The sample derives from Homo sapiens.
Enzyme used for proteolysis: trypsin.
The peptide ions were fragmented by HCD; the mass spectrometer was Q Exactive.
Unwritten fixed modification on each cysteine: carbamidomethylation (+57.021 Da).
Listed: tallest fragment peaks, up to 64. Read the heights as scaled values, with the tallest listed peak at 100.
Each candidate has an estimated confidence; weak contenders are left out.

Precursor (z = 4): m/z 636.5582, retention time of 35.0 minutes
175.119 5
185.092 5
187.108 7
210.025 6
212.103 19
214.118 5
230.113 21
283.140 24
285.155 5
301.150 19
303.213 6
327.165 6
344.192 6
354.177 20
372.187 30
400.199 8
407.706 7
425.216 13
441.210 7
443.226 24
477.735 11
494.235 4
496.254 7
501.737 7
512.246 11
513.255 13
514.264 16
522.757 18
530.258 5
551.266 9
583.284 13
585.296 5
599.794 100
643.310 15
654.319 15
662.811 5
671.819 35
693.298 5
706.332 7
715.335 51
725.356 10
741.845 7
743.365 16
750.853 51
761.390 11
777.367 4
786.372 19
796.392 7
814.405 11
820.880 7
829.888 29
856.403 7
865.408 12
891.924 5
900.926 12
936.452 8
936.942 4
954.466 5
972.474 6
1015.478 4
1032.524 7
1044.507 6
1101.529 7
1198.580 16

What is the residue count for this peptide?
Its length is 31 residues.

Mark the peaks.
175.119	y1
303.213	y2
761.390	y8
1044.507	y11
522.757	y11 2+
1101.529	y12
551.266	y12 2+
1198.580	y13
599.794	y13 2+
400.199	y13 3+
643.310	y14 2+
671.819	y15 2+
715.335	y16 2+
750.853	y17 2+
786.372	y18 2+
829.888	y19 2+
865.408	y20 2+
900.926	y21 2+
936.452	y22 2+
1015.478	y24 2+
230.113	b3
301.150	b4
372.187	b5
443.226	b6
514.264	b7
743.365	b10
814.405	b11
972.474	b13
662.811	y15-H2O 2+
706.332	y16-H2O 2+
741.845	y17-H2O 2+
777.367	y18-H2O 2+
820.880	y19-H2O 2+
856.403	y20-H2O 2+
891.924	y21-H2O 2+
212.103	b3-H2O
283.140	b4-H2O
354.177	b5-H2O
425.216	b6-H2O
496.254	b7-H2O
583.284	b8-H2O
654.319	b9-H2O
725.356	b10-H2O
796.392	b11-H2O
954.466	b13-H2O
344.192	a5
185.092	internal-SP
214.118	internal-AAA
285.155	internal-AAAA

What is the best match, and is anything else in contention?
- AASAAAASAAAASAASGSPGPGEGSAGGEKR (confidence 99%)

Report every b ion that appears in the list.
b3, b4, b5, b6, b7, b10, b11 and b13.

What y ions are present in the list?
y1, y2, y8, y11, y12, y13, y14, y15, y16, y17, y18, y19, y20, y21, y22 and y24.